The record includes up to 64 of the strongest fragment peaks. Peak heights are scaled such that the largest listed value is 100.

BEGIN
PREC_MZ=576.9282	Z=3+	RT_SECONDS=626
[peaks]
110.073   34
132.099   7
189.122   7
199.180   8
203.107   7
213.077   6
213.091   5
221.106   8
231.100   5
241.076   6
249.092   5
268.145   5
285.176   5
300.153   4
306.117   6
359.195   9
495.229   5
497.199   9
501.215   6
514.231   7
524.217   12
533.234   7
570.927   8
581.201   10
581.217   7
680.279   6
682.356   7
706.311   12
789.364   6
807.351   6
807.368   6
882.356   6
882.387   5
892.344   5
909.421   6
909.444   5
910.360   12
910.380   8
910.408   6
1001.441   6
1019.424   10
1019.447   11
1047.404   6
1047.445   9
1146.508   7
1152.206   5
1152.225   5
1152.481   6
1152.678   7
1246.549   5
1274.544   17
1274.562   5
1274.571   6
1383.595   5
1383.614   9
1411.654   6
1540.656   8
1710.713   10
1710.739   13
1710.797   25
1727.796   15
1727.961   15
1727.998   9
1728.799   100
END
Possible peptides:
1) EEQRYTCHVQHEGL [high]
Calculated mass: 1727.7686 Da | Bonds covered: 9 of 13 | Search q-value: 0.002
Labelled peaks: imm H at 110.07; y1 at 132.10; y2 at 189.12; a2 at 231.10; b2-H2O at 241.08; y3-H2O at 300.15; b8^2 at 524.22; prec-H2O^3 at 570.93; y6 at 682.36; b5 at 706.31; b6-H2O at 789.36; b6 at 807.37; a7 at 882.39; b7-H2O at 892.34; b7 at 910.38; a8 at 1019.45; b8 at 1047.45; b9 at 1146.51; b10 at 1274.56; a11 at 1383.61; b11 at 1411.65; b12 at 1540.66; prec at 1728.80

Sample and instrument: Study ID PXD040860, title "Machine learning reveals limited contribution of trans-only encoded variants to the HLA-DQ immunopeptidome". The sample originates from Homo sapiens. The sample: run type: fraction series; strain: IHW09052; material: HLA-homozygous B lymphoblastoid cells; medium: RPMI with 15% fetal bovine serum and sodium pyruvate; extract: HLA-DQ-bound peptides (SPVL3 antibody affinity eluate); fraction: RP-HPLC fraction 18. Protease: none. Spectra were acquired on TripleTOF 5600.